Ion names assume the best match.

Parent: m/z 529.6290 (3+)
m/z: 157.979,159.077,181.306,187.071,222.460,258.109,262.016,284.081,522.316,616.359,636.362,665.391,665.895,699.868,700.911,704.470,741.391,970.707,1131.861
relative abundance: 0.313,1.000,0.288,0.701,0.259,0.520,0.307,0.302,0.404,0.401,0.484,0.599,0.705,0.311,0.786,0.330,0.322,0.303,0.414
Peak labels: {"522.32": "y(4)", "636.36": "y(5)", "665.39": "y(11)++", "700.91": "y(12)++", "187.07": "b(2)", "258.11": "b(3)", "741.39": "b(7)", "159.08": "a(2)", "665.90": "y(11)++ isotope"}
Proposed peptide: DAAVLRDPLNPRLH
Chance of being right: 90%
Chemical formula: C69H115N23O20
Calculated mass: 1585.8689 Da
Protein match: Pre-mRNA-processing factor 39 isoform X1 (LOC113504863, A0A7E5WSK8)
Protein's organism: Trichoplusia ni
Neutral mass: 1585.865 Da
Cleavage: one end was not made by the enzyme
Order not shown by the fragments: D1-A2, V4-D7, P8-L9, P11-H14

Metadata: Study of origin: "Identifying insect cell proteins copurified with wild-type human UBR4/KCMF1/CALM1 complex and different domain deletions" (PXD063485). organism=Trichoplusia ni. Conditions of this sample: strain: High Five cells; material: purified recombinant human UBR4/KCMF1/CALM1 complex with copurified insect proteins; extract: HisTrap affinity and size-exclusion purification. Enzyme used for proteolysis: Asp-N. How were the spectra acquired? On Orbitrap Exploris 480, using HCD.